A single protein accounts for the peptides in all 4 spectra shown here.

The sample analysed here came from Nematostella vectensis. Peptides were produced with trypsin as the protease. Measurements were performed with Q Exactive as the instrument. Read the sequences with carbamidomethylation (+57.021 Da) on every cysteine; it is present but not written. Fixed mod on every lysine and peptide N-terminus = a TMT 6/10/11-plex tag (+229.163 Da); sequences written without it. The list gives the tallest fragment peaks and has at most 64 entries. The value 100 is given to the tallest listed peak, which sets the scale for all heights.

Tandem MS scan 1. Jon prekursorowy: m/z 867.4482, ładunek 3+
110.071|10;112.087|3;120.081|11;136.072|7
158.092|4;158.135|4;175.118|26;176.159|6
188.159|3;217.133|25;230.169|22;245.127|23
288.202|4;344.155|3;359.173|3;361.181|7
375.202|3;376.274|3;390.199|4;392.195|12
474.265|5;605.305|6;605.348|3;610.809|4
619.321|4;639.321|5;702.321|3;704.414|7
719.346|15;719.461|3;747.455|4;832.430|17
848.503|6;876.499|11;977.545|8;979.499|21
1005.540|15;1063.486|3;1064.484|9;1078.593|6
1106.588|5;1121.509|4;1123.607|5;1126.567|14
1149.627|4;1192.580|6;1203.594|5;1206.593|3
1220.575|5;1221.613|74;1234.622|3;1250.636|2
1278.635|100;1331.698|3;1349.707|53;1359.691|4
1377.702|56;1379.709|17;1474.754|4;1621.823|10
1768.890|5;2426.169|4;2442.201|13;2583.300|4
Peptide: CKEETDGVPFFLNMLGER
Confidence: 0.99
Assigned peaks: y1 at 175.118; y3 at 361.181; y4 at 474.265; y5 at 605.305; y6 at 719.346; y7 at 832.430; y8 at 979.499; y9 at 1126.567; y12 at 1379.709; b1 at 390.199; b2 at 747.455; b3 at 876.499; b4 at 1005.540; b5 at 1106.588; b6 at 1221.613; b7 at 1278.635; b8 at 1377.702; b9 at 1474.754; b10 at 1621.823; b11 at 1768.890; y1-NH3 at 158.092; y3-NH3 at 344.155; y6-NH3 at 702.321; y10-NH3 at 1206.593; b6-H2O at 1203.594; b8-H2O at 1359.691; a2 at 719.461; a3 at 848.503; a4 at 977.545; a5 at 1078.593; a7 at 1250.636; a8 at 1349.707; int PF-CO at 217.133; int PF at 245.127; int LNM at 359.173; int FLN at 375.202; int PFF at 392.195; int PFFLN at 619.321; Imm-R-NH3 at 112.087; Imm-F at 120.081; tag ion at 230.169

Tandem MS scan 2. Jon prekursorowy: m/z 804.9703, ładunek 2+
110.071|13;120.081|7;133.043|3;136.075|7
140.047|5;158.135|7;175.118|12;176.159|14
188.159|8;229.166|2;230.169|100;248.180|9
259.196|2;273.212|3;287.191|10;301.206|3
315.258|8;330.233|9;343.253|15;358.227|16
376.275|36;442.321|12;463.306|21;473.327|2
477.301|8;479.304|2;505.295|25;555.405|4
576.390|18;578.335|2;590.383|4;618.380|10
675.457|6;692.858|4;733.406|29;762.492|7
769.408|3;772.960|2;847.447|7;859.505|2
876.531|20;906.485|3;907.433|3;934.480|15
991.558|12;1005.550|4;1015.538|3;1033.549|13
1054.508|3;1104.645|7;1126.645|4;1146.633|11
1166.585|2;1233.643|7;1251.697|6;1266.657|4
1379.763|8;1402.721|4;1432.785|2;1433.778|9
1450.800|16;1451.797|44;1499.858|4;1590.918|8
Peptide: GAFIDNSVLSK
Confidence: 0.99
Assigned peaks: y1 at 376.275; y2 at 463.306; y3 at 576.390; y4 at 675.457; y5 at 762.492; y6 at 876.531; y7 at 991.558; y8 at 1104.645; b1 at 287.191; b2 at 358.227; b3 at 505.295; b4 at 618.380; b5 at 733.406; b6 at 847.447; b7 at 934.480; b8 at 1033.549; b9 at 1146.633; y6-NH3 at 859.505; b8-H2O at 1015.538; a1 at 259.196; a2 at 330.233; a3 at 477.301; a4 at 590.383; a7 at 906.485; a8 at 1005.550; Imm-F at 120.081; tag ion at 230.169

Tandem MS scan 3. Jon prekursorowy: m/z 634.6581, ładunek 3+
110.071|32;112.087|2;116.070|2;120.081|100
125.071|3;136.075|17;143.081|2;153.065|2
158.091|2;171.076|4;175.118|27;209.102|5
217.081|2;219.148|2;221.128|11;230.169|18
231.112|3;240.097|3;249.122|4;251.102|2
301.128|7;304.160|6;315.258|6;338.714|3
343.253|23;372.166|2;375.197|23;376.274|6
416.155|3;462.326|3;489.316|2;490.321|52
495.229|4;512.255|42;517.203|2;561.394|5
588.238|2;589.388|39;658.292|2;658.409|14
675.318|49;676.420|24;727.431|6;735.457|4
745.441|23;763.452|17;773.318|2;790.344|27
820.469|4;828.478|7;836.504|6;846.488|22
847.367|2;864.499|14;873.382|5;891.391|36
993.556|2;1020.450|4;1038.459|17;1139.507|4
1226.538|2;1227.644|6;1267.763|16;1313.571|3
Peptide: LFVSSTFTDYHAER
Confidence: 0.99
Assigned peaks: y1 at 175.118; y2 at 304.160; y3 at 375.197; y4 at 512.255; y5 at 675.318; y6 at 790.344; y7 at 891.391; y8 at 1038.459; y9 at 1139.507; y10 at 1226.538; y11 at 1313.571; b1 at 343.253; b2 at 490.321; b3 at 589.388; b4 at 676.420; b5 at 763.452; b6 at 864.499; b9 at 1227.644; y1-NH3 at 158.091; y4-NH3 at 495.229; y5-NH3 at 658.292; y6-NH3 at 773.318; y7-H2O at 873.382; y8-H2O at 1020.450; b4-H2O at 658.409; b5-H2O at 745.441; b6-H2O at 846.488; b7-H2O at 993.556; a1 at 315.258; a2 at 462.326; a3 at 561.394; a5 at 735.457; a6 at 836.504; int HA at 209.102; int TD at 217.081; int TF-CO at 221.128; int TF-H2O at 231.112; int TF at 249.122; int YH at 301.128; int YHA at 372.166; int DYH at 416.155; int TDYH at 517.203; Imm-H at 110.071; Imm-R-NH3 at 112.087; Imm-F at 120.081; Imm-Y at 136.075; tag ion at 230.169

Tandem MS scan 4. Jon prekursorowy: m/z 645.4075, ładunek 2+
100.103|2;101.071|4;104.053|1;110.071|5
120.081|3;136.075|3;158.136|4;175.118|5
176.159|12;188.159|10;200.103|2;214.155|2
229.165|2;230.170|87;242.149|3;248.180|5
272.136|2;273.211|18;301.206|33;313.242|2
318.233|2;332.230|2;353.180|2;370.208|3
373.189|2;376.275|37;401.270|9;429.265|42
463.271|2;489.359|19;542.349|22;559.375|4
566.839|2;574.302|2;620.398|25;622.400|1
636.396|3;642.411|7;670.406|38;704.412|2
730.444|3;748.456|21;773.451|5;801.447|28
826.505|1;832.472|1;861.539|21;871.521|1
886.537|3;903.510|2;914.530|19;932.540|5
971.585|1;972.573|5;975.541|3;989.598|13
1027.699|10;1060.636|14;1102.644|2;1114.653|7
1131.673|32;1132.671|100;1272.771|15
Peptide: AQLQMLK
Confidence: 0.99
Assigned peaks: y1 at 376.275; y2 at 489.359; y3 at 620.398; y4 at 748.456; y5 at 861.539; y6 at 989.598; b1 at 301.206; b2 at 429.265; b3 at 542.349; b4 at 670.406; b5 at 801.447; b6 at 914.530; y4-H2O at 730.444; y6-NH3 at 972.573; a1 at 273.211; a2 at 401.270; a4 at 642.411; a5 at 773.451; a6 at 886.537; prec-H2O²⁺ at 636.396; int QL-CO at 214.155; int QL at 242.149; int QLQ at 370.208; int LQM at 373.189; Imm-Q at 101.071; Imm-M at 104.053; tag ion at 230.170

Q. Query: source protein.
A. DUF4062 domain-containing protein (NEMVEDRAFT_v1g110663, A7SA50).

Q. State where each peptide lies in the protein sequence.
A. LFVSSTFTDYHAER (44-57), CKEETDGVPFFLNMLGER (108-125), GAFIDNSVLSK (187-197), AQLQMLK (198-204).

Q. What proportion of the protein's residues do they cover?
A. covered=50; length=546 residues; coverage=9%